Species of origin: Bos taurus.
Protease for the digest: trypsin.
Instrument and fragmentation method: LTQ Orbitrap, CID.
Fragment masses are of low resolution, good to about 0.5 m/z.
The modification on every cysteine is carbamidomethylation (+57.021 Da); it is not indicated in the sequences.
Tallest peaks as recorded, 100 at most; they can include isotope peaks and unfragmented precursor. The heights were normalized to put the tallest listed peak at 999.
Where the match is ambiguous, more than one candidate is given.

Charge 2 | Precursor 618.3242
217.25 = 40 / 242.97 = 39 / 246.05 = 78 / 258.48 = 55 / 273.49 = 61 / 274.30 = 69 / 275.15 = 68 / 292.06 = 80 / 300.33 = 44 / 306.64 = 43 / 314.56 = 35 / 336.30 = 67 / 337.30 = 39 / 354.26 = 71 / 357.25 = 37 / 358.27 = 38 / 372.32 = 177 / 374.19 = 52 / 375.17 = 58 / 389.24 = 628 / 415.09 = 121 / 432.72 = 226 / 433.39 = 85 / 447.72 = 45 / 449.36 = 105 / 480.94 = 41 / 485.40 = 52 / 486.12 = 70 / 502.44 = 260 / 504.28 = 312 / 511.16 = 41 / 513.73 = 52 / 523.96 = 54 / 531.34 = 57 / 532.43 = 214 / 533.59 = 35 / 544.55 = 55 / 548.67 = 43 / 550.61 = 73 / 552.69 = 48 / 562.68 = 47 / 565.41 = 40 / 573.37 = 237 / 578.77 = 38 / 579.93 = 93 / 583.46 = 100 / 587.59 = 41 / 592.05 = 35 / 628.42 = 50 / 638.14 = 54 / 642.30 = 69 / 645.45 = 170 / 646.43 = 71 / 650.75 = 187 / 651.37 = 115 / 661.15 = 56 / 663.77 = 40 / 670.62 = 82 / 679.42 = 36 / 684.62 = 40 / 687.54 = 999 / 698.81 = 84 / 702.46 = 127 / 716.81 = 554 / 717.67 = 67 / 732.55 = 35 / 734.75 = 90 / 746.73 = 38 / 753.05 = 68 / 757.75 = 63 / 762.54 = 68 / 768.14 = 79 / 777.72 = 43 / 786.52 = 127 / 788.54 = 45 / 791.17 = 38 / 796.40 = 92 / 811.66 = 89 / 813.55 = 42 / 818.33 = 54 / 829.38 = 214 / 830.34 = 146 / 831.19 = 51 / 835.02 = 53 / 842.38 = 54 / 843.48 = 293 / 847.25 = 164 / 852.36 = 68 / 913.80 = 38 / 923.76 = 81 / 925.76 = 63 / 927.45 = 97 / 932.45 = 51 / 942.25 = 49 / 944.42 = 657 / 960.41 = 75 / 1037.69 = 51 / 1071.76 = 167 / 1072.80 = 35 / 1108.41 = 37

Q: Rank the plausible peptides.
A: QYTGVNAINQK - almost certain, 99%

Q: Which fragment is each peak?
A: 292.06 -> b2; 372.32 -> y3-NH3; 375.17 -> b3-H2O; 389.24 -> y3; 433.39 -> b4-NH3; 502.44 -> y4; 531.34 -> b5-H2O; 573.37 -> y5; 645.45 -> b6-H2O; 687.54 -> y6; 786.52 -> y7; 829.38 -> b8-H2O; 830.34 -> b8-H2O M+1; 843.48 -> y8; 847.25 -> b8; 927.45 -> y9-NH3; 944.42 -> y9

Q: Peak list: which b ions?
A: b2 and b8.